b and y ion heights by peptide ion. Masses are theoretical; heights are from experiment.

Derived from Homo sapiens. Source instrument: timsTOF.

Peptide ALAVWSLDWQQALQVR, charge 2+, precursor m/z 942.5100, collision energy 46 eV
256.166 74 b3
355.234 27 b4
402.246 55 y3
515.330 70 y4
541.313 52 b5
586.367 52 y5
628.345 25 b6
714.426 45 y6
741.429 52 b7
842.484 49 y7
1028.564 33 y8
1042.536 23 b9
1143.591 100 y9
1256.675 7 y10
1343.707 30 y11
1369.690 20 b12

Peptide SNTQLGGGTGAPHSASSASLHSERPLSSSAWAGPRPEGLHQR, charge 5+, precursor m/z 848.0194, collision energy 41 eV
202.082 100 b2
303.130 75 b3
431.188 63 b4
544.273 48 b5
601.294 33 b6
816.385 50 b9
824.919 64 y15^2
1041.496 14 b12
1051.554 54 y19^2

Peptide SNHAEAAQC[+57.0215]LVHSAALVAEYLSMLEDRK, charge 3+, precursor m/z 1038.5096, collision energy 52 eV
339.141 62 b3
410.178 31 b4
418.241 81 y3
485.196 100 b9^2
539.221 41 b5
610.258 20 b6
659.802 63 b12^2
660.367 42 y5
681.295 46 b7
703.318 51 b13^2
738.836 46 b14^2
774.355 46 b15^2
791.408 31 y6
830.897 44 b16^2
878.440 53 y7
966.996 60 y17^2
980.471 37 b19^2
991.524 25 y8
1062.002 53 b20^2
1082.468 67 b10
1154.587 24 y9
1162.060 43 b22^2
1283.630 50 y10
1354.667 28 y11
1388.194 32 y25^2
1637.857 44 y14

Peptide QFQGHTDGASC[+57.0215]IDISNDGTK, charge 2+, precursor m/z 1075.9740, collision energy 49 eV
305.182 100 y3
404.193 56 b3
461.214 89 b4
598.273 48 b5
621.284 66 y6
734.368 78 y7
814.348 20 b7
962.479 40 y9
1209.542 52 y11

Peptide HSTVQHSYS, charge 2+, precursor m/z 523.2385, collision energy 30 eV
225.098 9 b2
269.113 10 y2
326.146 18 b3
425.214 15 b4
493.204 14 y4
553.273 100 b5
621.263 17 y5
690.332 11 b6
720.331 14 y6
777.364 14 b7
821.379 14 y7
908.411 20 y8

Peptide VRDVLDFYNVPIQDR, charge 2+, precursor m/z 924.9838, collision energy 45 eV
418.204 100 y3
698.383 70 b6
841.453 49 y7
1004.516 48 y8
1122.558 34 b9
1151.584 75 y9
1266.611 41 y10

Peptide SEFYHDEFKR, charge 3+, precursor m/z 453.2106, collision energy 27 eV
364.150 100 b3
416.209 85 y6^2
450.282 38 y3
497.741 28 y7^2
571.275 52 y8^2
579.325 34 y4
635.796 43 y9^2
664.273 47 b5
694.352 57 y5
831.411 39 y6
994.474 38 y7

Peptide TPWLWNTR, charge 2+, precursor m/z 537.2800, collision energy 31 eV
199.108 49 b2
385.187 22 b3
390.210 25 y3
498.271 19 b4
576.289 63 y4
689.373 100 y5
875.452 28 y6
972.505 28 y7